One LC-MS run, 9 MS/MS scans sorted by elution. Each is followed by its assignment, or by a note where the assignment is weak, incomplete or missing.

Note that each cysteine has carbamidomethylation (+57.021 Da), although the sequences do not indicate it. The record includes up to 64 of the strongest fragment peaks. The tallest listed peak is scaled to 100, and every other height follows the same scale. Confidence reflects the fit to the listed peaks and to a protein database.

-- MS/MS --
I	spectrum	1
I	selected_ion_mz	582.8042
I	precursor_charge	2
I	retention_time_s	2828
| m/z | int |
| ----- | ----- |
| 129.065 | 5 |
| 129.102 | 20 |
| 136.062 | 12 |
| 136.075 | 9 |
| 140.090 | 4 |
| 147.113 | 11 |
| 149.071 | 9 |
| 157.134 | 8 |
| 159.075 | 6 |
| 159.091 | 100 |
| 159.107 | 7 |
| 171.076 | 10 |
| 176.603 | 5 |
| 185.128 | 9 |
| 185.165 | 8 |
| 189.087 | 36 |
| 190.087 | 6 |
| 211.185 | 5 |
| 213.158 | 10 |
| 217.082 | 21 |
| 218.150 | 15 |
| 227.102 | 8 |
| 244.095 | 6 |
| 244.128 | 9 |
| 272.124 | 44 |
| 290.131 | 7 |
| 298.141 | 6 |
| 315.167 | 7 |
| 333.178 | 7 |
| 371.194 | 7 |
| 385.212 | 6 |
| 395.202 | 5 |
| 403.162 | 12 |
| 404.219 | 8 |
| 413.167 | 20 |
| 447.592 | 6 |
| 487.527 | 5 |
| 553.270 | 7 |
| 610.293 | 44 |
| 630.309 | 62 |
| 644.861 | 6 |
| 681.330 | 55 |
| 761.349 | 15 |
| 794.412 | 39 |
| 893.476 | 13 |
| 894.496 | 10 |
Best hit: GDVVLAGSAYGR
ID confidence: confident
Competing matches: none
Monoisotopic mass: 1163.5935 Da
Precursor error: +0.3 ppm
Residues whose order the peaks leave open: G1-V3, S8-A9, Y10-R12
Annotation: 395.202 y3, 553.270 y5, 610.293 y6, 681.330 y7, 794.412 y8, 893.476 y9, 272.124 b3, 371.194 b4, 244.128 a3, 136.075 imm Y
Probably mixed in: SEWMPEADAK, charge 2, m/z 582.26; its peaks: 147.113 y1, 217.082 b2, 218.150 y2, 333.178 y3, 403.162 b3, 630.309 y6, 761.349 y7

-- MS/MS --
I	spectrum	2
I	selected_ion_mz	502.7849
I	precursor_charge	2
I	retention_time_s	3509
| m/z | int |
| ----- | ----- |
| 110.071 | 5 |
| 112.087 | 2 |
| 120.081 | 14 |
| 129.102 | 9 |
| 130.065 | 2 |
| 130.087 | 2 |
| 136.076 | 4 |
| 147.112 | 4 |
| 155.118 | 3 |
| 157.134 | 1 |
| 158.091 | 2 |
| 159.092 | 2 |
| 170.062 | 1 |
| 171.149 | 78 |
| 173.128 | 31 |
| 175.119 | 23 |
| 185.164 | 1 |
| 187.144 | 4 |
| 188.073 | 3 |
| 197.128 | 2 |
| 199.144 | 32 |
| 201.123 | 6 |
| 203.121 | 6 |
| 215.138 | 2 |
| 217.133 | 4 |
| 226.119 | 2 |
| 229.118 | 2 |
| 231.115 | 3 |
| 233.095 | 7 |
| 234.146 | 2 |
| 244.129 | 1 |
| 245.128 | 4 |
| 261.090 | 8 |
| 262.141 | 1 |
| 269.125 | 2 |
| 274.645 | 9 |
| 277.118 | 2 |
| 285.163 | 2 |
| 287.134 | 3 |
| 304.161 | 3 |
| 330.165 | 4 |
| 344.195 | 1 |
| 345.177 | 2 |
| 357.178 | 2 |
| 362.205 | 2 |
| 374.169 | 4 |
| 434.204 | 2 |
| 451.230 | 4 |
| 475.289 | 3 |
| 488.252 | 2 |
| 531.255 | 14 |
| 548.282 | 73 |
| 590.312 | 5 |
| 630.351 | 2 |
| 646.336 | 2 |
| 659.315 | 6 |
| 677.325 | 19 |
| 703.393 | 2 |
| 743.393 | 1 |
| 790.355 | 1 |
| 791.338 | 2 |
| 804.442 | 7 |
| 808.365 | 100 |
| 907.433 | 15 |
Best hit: SITLDLQSK
ID confidence: fairly confident
Competing matches: none
Monoisotopic mass: 1003.5550 Da
Precursor error: +0.3 ppm
Residues whose order the peaks leave open: S1-I2
Annotation: 147.112 y1, 234.146 y2, 362.205 y3, 475.289 y4, 590.312 y5, 703.393 y6, 804.442 y7, 201.123 b2, 129.102 y1-H2O, 130.087 y1-NH3, 344.195 y3-H2O, 345.177 y3-NH3, 173.128 a2
Probably mixed in: VVMEPFER, charge 2, m/z 503.75; its peaks: 175.119 y1, 199.144 b2, 304.161 y2, 451.230 y3, 548.282 y4, 677.325 y5, 808.365 y6, 907.433 y7

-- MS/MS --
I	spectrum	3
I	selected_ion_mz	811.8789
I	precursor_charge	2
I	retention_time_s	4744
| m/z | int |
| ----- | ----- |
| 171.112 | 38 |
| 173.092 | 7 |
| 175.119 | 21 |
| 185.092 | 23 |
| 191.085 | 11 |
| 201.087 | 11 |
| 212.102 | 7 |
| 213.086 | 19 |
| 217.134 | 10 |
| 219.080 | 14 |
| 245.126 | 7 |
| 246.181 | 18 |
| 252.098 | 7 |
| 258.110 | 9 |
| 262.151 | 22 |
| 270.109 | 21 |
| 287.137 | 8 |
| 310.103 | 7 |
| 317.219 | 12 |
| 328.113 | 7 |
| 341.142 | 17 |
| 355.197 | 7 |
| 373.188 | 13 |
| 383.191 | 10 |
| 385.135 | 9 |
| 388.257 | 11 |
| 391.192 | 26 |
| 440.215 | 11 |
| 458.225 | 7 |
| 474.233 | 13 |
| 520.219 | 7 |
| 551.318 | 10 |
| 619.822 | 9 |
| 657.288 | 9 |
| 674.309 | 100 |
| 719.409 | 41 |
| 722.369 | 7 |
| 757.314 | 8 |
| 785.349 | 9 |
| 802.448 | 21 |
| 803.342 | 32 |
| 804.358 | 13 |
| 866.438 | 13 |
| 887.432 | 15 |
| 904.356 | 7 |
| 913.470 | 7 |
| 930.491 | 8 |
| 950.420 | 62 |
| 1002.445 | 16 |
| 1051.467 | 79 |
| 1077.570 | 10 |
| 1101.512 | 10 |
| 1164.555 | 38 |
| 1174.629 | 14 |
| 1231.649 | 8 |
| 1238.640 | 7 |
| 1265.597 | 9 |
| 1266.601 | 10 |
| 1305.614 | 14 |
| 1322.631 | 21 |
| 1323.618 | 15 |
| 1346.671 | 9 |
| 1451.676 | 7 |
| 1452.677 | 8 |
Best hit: SMVGFVDGTENPVDR
ID confidence: fairly confident
Competing matches: none
Monoisotopic mass: 1621.7406 Da
Precursor error: +1.6 ppm
Residues whose order the peaks leave open: S1-M2, G4-F5, G8-D14
Annotation: 175.119 y1, 887.432 y8, 1002.445 y9, 1101.512 y10, 1305.614 y12, 219.080 b2, 191.085 a2

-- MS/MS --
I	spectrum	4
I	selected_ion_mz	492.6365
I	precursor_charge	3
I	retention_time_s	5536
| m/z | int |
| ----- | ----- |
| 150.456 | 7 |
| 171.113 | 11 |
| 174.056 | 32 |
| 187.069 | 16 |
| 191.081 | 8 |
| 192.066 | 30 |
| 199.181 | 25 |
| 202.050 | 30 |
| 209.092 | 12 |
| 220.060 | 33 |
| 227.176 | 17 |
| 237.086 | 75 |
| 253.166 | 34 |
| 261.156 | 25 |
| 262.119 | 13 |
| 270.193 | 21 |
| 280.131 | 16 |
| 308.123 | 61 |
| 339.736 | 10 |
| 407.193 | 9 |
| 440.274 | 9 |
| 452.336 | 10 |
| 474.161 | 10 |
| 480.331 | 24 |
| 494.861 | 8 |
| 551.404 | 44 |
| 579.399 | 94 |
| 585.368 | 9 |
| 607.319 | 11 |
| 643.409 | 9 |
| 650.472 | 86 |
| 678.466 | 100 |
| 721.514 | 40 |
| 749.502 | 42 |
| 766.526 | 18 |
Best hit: LLELQHVIVAVNK
ID confidence: fairly confident
Competing matches: none
Monoisotopic mass: 1474.8871 Da
Precursor error: +0.4 ppm
Residues whose order the peaks leave open: E3-Q5, H6-V7, I8-V11, N12-K13
Annotation: 261.156 y2, 643.409 y6, 440.274 y8++, 227.176 b2, 199.181 a2

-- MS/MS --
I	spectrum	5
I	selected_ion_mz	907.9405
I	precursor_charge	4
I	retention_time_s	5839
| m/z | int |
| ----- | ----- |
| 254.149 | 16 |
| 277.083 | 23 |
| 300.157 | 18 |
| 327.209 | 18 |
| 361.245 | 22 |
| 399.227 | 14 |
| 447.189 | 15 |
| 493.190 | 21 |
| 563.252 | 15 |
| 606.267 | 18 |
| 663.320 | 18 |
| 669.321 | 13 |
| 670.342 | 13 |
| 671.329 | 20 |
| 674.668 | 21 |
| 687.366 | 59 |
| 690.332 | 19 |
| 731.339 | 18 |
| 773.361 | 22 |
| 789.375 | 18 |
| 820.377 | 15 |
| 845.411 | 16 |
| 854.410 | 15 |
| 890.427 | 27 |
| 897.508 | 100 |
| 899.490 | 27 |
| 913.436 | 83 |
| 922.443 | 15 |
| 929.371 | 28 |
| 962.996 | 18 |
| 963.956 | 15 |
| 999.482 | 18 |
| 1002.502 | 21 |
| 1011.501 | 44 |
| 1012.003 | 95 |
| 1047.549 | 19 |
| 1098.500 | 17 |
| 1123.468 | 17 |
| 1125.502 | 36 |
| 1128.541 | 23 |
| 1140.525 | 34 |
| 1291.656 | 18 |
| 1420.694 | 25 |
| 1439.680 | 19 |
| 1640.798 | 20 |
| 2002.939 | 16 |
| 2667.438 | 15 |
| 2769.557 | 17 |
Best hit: VLNALDEKFEM(+15.99)ETAPVGGAGYEAEGHPLPDNTLK
ID confidence: fairly confident
Competing matches: none
Monoisotopic mass: 3627.7403 Da
Precursor error: -2.0 ppm
Residues whose order the peaks leave open: V1-N3, A4-A14, P15-V16, G17-A19, G20-Y21, A23-H26, P27-L28, P29-N31, T32-K34
Annotation: 361.245 y3, 687.366 y6, 897.508 y8, 1291.656 y12, 1420.694 y13, 1640.798 y15, 913.436 y18++, 1011.501 y20++, 674.668 y20+++, 327.209 b3, 670.342 y6-NH3, 1002.502 y20-H2O++, 922.443 b17-NH3++, 254.149 internal PVG, 300.157 internal ALD, 493.190 internal YEAE, 1012.003 y20++ iso1

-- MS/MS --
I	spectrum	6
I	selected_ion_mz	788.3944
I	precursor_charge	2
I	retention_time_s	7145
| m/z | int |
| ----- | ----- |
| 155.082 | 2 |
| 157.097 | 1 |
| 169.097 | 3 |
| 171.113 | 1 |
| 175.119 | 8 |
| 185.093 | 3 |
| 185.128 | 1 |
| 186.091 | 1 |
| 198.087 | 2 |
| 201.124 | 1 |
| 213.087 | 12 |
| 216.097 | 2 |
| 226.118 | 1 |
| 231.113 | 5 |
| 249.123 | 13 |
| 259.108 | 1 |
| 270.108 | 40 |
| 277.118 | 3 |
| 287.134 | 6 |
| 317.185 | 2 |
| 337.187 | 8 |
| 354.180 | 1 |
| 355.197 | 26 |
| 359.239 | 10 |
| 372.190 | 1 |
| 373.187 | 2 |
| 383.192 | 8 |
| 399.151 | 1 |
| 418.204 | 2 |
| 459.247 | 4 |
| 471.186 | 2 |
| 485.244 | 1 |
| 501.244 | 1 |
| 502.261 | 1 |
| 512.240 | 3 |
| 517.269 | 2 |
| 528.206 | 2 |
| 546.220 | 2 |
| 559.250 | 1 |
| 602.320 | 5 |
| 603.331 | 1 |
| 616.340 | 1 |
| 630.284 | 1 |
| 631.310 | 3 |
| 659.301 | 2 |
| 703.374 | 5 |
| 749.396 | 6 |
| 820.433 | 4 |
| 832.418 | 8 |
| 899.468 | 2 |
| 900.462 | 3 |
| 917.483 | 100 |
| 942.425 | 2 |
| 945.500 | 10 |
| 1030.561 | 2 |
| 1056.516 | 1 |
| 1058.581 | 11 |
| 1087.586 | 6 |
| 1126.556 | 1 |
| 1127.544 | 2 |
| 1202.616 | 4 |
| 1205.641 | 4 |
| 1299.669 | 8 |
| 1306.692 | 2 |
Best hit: EFPDGIPAFGADALR
ID confidence: confident
Competing matches: none
Monoisotopic mass: 1574.7729 Da
Precursor error: +0.8 ppm
Residues whose order the peaks leave open: E1-F2, G10-D12, A13-L14
Annotation: 175.119 y1, 359.239 y3, 602.320 y6, 749.396 y7, 820.433 y8, 917.483 y9, 459.247 y9++, 1030.561 y10, 1087.586 y11, 1202.616 y12, 1299.669 y13, 277.118 b2, 546.220 b5, 659.301 b6, 899.468 y9-H2O, 900.462 y9-NH3, 259.108 b2-H2O, 471.186 b4-H2O, 528.206 b5-H2O, 249.123 a2, 631.310 a6, 169.097 internal PA, 171.113 internal GI, 185.093 internal PD-CO, 185.128 internal AL, 213.087 internal PD, 270.108 internal PDG, 373.187 internal PAFG, 383.192 internal PDGI, 559.250 internal PAFGAD
Probably mixed in: GVNTFLLESVVGGER, charge 2, m/z 788.92; its peaks: 157.097 b2, 372.190 b4, 418.204 y4, 517.269 y5, 616.340 y6, 703.374 y7, 832.418 y8, 945.500 y9, 1058.581 y10, 1306.692 y12

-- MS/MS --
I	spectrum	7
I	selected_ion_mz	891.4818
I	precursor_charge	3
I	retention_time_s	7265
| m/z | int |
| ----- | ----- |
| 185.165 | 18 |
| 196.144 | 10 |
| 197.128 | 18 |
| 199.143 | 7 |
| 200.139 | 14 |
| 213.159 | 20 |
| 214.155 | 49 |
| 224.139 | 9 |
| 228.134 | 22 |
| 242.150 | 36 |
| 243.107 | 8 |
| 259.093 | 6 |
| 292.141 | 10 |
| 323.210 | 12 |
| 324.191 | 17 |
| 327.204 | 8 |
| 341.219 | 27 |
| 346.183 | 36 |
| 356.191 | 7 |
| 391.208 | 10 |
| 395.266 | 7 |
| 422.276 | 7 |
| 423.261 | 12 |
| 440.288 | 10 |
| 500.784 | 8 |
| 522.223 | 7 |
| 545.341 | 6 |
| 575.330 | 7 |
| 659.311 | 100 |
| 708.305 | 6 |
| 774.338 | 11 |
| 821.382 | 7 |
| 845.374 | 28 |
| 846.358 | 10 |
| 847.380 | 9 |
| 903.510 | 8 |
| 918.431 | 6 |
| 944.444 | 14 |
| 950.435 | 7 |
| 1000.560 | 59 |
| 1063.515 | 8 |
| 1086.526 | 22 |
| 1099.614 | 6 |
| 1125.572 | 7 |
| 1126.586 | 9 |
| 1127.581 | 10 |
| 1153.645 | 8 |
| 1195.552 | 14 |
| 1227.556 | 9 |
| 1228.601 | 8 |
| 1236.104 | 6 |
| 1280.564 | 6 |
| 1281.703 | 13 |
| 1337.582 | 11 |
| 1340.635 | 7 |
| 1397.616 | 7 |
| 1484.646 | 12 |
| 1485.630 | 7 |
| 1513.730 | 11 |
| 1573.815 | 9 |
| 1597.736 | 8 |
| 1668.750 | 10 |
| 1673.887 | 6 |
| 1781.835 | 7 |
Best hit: LVADTVRPVMAQYEVPGMAVAVTVR
ID confidence: fairly confident
Competing matches: none
Monoisotopic mass: 2671.4190 Da
Precursor error: +1.7 ppm
Residues whose order the peaks leave open: L1-V2, A3-A11, Y13-E14, G17-V20, A21-R25
Annotation: 545.341 y5, 903.510 y9, 1000.560 y10, 500.784 y10++, 1099.614 y11, 213.159 b2, 1153.645 b11, 1281.703 b12, 1573.815 b14, 185.165 a2
Probably mixed in: QIVVLNIGANAGLEPGHVLALSSDGGHVADPTDGNR, charge 4, m/z 891.71; its peaks: 242.150 b2, 341.219 b3, 346.183 y3, 440.288 b4, 659.311 y6, 774.338 y7, 845.374 y8, 944.444 y9, 1195.552 y12, 1484.646 y15, 1668.750 y17, 1781.835 y18

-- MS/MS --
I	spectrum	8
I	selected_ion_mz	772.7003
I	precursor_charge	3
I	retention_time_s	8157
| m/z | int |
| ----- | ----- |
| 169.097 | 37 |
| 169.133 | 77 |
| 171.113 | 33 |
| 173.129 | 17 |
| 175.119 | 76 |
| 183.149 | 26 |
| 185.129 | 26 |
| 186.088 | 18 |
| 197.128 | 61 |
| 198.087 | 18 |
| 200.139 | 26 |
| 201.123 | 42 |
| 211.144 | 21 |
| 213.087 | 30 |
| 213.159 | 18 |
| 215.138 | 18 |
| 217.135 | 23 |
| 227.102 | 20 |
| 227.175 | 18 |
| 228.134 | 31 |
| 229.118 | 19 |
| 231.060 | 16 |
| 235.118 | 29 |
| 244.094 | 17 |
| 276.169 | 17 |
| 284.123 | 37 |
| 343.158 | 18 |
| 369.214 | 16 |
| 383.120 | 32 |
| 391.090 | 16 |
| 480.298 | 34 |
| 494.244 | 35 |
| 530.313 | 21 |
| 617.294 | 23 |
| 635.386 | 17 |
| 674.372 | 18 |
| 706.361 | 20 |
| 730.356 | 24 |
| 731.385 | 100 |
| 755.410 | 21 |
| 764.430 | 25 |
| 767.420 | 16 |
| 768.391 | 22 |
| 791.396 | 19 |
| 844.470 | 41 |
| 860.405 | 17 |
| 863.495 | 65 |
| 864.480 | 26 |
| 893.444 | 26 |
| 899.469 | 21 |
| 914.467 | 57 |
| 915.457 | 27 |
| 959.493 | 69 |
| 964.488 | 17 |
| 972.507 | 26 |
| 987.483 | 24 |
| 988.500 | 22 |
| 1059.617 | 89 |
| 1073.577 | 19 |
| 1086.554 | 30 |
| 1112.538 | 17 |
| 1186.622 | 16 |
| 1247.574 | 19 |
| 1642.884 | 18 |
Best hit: DDCTLPDAIENIDIGGPTMLR
ID confidence: fairly confident
Competing matches: none
Monoisotopic mass: 2315.0773 Da
Precursor error: +0.7 ppm
Residues whose order the peaks leave open: T4-E10, N11-I12, G16-L20
Annotation: 175.119 y1, 674.372 y6, 731.385 y7, 844.470 y8, 959.493 y9, 1186.622 y11, 231.060 b2, 391.090 b3, 706.361 y13-NH3++

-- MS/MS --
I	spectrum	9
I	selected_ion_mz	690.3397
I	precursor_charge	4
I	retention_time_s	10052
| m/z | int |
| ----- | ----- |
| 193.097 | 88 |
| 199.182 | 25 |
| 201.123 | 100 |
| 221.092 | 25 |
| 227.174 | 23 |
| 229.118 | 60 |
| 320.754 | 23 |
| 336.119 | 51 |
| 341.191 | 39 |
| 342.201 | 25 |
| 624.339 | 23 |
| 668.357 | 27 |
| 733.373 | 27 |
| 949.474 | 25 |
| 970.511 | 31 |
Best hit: GYDILDIADTCEFEEIAHLLVHGK
ID confidence: tentative
Competing matches: none
Annotation: 341.191 y3, 949.474 y16++, 221.092 b2, 336.119 b3, 193.097 a2, 342.201 internal DIL

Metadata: Derived from Cupriavidus metallidurans CH34. Conditions of this sample: medium: Tris-buffered mineral salt medium with sodium gluconate. Proteins were cut into peptides with trypsin. Instrument: Orbitrap Exploris 480; fragmentation: HCD.